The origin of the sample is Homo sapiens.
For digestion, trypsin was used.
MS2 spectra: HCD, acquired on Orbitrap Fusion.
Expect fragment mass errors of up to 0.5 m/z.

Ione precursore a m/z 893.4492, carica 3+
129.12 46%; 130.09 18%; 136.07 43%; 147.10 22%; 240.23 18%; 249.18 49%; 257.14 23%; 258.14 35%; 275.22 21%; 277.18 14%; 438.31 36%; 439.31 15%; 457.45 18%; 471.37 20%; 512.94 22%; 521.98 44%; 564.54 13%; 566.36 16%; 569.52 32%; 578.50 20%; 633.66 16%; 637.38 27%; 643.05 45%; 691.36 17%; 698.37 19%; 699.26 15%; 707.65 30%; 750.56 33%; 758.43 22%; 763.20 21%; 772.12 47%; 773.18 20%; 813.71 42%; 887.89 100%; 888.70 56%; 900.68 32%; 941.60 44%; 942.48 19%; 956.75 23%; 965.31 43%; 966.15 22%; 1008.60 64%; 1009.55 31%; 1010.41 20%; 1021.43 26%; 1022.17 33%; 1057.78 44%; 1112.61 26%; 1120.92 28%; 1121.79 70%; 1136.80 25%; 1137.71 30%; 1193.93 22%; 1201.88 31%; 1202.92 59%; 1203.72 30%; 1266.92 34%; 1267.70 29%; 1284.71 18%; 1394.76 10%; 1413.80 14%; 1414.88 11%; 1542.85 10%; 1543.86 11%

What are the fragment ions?
887.89 precursor-H2O(3+), 1008.60 y8, 1202.92 b19(2+), 249.18 a2, 772.12 b12(2+), 129.12 y1-H2O, 643.05 b10(2+), 941.60 b7, 521.98 b8(2+), 136.07 immonium Y, 965.31 b15(2+), 438.31 y3, 1266.92 b20(2+), 750.56 y6, 900.68 b14(2+), 1201.88 y19(2+), 1009.55 y8 13C, 707.65 b11(2+), 637.38 y5, 1021.43 b16(2+), 1136.80 y9, 257.14 y2-H2O, 147.10 y1, 1193.93 b19-H2O(2+), 275.22 y2, 578.50 b9(2+), 471.37 b7(2+), 942.48 b7 13C, 1284.71 b10, 691.36 b5, 633.66 y10(2+), 566.36 y4, 439.31 y3 13C, 277.18 b2, 1413.80 b11, 1543.86 b12 13C, 1414.88 b11 13C, 1394.76 y11, 1542.85 b12

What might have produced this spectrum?
YIEERLHTLEEEKEELAQYQK
Chance of being right: 99%

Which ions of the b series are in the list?
b2, b5, b7, b8, b9, b10, b11, b12, b14, b15, b16, b19 and b20.

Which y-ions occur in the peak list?
y1, y2, y3, y4, y5, y6, y8, y9, y10, y11 and y19.

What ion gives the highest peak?
m/z 887.89, ion precursor-H2O(3+), the whole peptide after loss of water.

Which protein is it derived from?
Structural maintenance of chromosomes protein 3 (SMC3, Q9UQE7), residues 195 to 215.